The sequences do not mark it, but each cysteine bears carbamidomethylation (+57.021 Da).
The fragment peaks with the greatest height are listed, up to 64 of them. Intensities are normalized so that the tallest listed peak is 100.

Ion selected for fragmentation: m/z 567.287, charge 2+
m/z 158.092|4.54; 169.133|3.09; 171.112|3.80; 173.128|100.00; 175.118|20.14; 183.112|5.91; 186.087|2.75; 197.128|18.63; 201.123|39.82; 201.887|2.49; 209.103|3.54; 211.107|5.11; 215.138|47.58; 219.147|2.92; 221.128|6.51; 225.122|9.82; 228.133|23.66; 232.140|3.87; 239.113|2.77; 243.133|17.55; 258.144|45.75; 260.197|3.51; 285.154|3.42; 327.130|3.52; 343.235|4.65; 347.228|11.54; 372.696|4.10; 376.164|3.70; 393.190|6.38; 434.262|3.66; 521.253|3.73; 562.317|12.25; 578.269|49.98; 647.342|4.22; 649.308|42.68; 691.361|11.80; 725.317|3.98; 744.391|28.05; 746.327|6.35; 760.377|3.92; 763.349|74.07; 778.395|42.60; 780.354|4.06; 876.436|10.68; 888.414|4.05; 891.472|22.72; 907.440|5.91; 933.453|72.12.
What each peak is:
173.128 a2
763.349 y7
933.453 y9
578.269 y5
258.144 b3
649.308 y6
201.123 b2
228.133 internal LN
175.118 y1
876.436 y8
393.190 y3
746.327 y7-NH3
183.112 b2-H2O
158.092 y1-NH3
171.112 internal LG
521.253 y4
376.164 y3-NH3
285.154 internal GLN
186.087 internal NA
Likeliest peptide: SLGLNAGQSMR
Reliability: 90%
Other possibilities: none
PTMs: none
Calculated mass: 1132.5659 Da
Intensity explained: 64%
Bond coverage: 8 of 10
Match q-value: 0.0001
Protein match: Putative glutamine transport system permease protein GlnP (PA5075, Q9HUA8)
Order taken from the database: S1-L2, S9-M10
Likely co-fragmented peptide: ELLSEQSSLK [z=2] - b2 243.133, y2 260.197, y3 347.228, y4 434.262, y5 562.317, y6 691.361, y7 778.395, y8 891.472

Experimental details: The sample was taken from Pseudomonas aeruginosa PAO1. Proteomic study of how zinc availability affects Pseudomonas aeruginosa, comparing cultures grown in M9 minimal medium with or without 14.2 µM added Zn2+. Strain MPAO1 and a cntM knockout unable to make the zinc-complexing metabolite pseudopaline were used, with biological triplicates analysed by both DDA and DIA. The sample: material: cells; medium: M9 minimal medium; time: 16 h (mid-log phase). For digestion, trypsin was used. Data were collected on Q Exactive.